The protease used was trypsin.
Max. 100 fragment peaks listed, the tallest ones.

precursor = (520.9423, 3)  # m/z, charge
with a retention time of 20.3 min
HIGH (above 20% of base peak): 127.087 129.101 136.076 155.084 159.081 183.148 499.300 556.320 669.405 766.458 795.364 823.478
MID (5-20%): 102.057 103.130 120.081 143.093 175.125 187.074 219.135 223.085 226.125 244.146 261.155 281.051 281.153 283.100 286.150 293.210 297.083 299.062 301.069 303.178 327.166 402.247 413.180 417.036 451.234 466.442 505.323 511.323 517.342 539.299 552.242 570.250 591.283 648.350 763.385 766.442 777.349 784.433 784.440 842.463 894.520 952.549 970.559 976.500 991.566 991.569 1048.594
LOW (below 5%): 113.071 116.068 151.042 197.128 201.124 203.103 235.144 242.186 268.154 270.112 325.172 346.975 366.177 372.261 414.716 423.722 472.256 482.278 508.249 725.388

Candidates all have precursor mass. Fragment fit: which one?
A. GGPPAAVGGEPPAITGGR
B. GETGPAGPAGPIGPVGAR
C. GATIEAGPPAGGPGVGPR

B, that is, GETGPAGPAGPIGPVGAR.

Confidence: 99%
Fragment assignments:
| m/z | ion |
|---|---|
| 187.074 | b2 |
| 270.112 | b3-H2O |
| 286.150 | y3-NH3 |
| 303.178 | y3 |
| 327.166 | internal TGPA |
| 402.247 | y4 |
| 451.234 | internal PAGPAG |
| 482.278 | y5-NH3 |
| 499.300 | y5 |
| 539.299 | y6-NH3 |
| 552.242 | b7-H2O |
| 556.320 | y6 |
| 570.250 | b7 |
| 669.405 | y7 |
| 766.458 | y8 |
| 777.349 | b10-H2O |
| 795.364 | b10 |
| 823.478 | y9 |
| 894.520 | y10 |
| 991.569 | y11 |
| 1048.594 | y12 |